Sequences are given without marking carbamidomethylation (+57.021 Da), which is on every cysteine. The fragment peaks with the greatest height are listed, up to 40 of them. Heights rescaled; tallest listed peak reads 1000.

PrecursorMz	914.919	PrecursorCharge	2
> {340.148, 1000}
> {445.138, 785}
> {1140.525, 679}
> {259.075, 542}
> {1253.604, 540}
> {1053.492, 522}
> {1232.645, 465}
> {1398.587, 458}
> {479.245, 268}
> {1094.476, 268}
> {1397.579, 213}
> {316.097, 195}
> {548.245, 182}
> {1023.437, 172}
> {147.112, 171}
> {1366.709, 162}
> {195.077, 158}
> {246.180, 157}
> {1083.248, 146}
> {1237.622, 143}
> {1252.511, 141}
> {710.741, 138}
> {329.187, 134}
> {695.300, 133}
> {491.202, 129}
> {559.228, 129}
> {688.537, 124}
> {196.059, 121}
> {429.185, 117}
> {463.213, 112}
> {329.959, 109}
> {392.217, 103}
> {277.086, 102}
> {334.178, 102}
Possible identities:
  EM(ox)GELLSSMNEISASSK - 99%
Mods: oxidation on M2
Chemical formula: C73H125N19O31S2
Matched intensity: 46%
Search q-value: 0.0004
Observed mass: 1827.823 Da
Order taken from the database: E1-M2, G3-E4, S8-I12, A14-S16
Peak annotations:
  147.112 y1
  259.075 b2-H2O
  277.086 b2
  316.097 b3-H2O
  392.217 y4
  445.138 b4-H2O
  479.245 y5
  1053.492 y10
  1140.525 y11
  1253.604 y12
  1366.709 y13

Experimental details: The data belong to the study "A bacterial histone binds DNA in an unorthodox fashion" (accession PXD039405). The sample: organism: Bdellovibrio bacteriovorus; material: cells; extract: whole cell extract; method: Q Exactive, HCD, 120 min gradient. The protease here was trypsin. Precursors were fragmented using HCD.